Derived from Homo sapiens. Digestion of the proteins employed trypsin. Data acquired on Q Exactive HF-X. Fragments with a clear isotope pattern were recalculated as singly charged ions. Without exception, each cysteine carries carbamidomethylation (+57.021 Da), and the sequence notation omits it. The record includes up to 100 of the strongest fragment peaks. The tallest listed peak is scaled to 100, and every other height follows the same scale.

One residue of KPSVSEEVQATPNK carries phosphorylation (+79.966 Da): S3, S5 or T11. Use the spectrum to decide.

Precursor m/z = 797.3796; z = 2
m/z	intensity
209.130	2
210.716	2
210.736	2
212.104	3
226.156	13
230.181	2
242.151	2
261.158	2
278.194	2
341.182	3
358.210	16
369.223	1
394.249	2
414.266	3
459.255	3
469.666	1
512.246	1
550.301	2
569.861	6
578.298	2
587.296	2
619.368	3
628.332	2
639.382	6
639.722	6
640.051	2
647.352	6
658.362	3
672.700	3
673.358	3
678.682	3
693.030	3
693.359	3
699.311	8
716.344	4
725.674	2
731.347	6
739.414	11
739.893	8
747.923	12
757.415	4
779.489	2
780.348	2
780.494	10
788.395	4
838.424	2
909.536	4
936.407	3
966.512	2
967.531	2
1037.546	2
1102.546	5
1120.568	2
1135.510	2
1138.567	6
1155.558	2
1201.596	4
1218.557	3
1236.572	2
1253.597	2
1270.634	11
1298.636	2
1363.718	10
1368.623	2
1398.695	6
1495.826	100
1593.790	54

The site is S3, that is, KPS(ph)VSEEVQATPNK. Take y(10) at 1102.546 and y(11) at 1201.596: this evidence fits S3 and not S5. What is seen for y(7) at 757.415, y(10) at 1102.546 and y(11) at 1201.596 fits S3 and does not fit T11.

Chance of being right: 98%
Ion assignments: y(2) (261.158), y(3) (358.210), y(4) (459.255), y(6) (658.362), y(7) (757.415), y(10) (1102.546), y(11) (1201.596), y(12) (1368.623), b(2) (226.156), b(8) (936.407), b(10) (1135.510), b(11) (1236.572), y(3)-NH3 (341.182), y(7)-H2O (739.414), y(12)-H3PO4 (1270.634), b(2)-NH3 (209.130), b(4)-H3PO4 (394.249), b(8)-H3PO4 (838.424), b(9)-H3PO4 (966.512), b(10)-H3PO4 (1037.546), b(11)-H3PO4 (1138.567), b(11)-H2O (1218.557)